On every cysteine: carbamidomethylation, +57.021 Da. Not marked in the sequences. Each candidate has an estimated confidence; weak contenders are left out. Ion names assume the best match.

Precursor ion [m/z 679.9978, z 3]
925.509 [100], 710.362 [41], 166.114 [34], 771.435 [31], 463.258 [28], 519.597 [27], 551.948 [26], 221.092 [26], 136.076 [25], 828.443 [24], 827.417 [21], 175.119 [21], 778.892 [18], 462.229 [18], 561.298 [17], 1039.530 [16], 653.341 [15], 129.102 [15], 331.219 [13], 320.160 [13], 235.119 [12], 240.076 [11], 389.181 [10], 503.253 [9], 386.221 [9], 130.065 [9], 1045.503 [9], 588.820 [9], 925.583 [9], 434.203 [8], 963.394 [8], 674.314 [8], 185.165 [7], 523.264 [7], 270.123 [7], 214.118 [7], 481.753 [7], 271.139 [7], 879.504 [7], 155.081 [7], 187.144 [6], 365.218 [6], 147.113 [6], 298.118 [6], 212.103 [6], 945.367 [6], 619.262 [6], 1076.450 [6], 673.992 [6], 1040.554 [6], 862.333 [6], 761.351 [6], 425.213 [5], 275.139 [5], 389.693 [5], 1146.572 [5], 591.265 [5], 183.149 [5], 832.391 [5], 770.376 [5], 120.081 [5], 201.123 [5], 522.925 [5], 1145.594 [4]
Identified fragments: 166.114 -> y2^2; 175.119 -> y1; 270.123 -> a2; 298.118 -> b2; 331.219 -> y2; 389.693 -> y7^2; 425.213 -> y8^2; 481.753 -> y9^2; 551.948 -> y15^3; 588.820 -> y11^2; 591.265 -> a5; 619.262 -> b5; 653.341 -> y12^2; 673.992 -> precursor-18^3; 674.314 -> b12^2; 710.362 -> y13^2; 761.351 -> y7-17; 770.376 -> y14-17^2; 778.892 -> y14^2; 827.417 -> y15^2; 832.391 -> y8-17; 963.394 -> b8
Candidate: [Gln->pyro-Glu]-QWSPHNETILASSGTDRR
Assignment confidence: 99%
Next best: -
Modifications: cyclisation to pyroglutamate on the N-terminus | Formula: C86H132N28O30 | Error: +2.5 ppm | Bonds covered: 13 of 17 | Protein's organism: Homo sapiens | Observed mass: 2036.972 Da | Order taken from the database: Q1-W2, S13-D16

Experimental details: The sample was taken from Homo sapiens. Fragmentation technique: HCD.